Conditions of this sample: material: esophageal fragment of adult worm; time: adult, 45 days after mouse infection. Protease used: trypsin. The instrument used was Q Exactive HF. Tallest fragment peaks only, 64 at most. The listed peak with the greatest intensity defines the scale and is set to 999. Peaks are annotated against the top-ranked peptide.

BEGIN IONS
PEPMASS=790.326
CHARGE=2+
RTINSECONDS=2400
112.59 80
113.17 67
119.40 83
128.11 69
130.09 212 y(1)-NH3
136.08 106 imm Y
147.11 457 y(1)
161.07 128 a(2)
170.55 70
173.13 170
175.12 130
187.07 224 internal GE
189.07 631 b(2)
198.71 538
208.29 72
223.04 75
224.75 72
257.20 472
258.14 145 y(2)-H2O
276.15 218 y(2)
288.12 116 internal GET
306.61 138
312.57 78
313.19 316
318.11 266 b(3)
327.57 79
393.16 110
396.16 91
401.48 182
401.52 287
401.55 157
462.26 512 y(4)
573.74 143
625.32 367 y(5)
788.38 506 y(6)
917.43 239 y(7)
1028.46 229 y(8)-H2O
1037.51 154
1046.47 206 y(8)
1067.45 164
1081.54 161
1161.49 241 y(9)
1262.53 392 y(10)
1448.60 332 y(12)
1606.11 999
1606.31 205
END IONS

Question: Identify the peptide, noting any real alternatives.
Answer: MGETDEEYYSVEK (confident)

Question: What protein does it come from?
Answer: Glutathione S-transferase class-mu 28 kDa isozyme (GST28, P09792), residues 85 to 97; the same sequence is also encoded elsewhere (other genes: 2).

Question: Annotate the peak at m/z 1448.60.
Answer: m/z: 1448.60 | Ion: y(12) | Description: the last 12 residues (GETDEEYYSVEK), charge 1+

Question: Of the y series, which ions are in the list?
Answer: y1, y2, y4, y5, y6, y7, y8, y9, y10 and y12.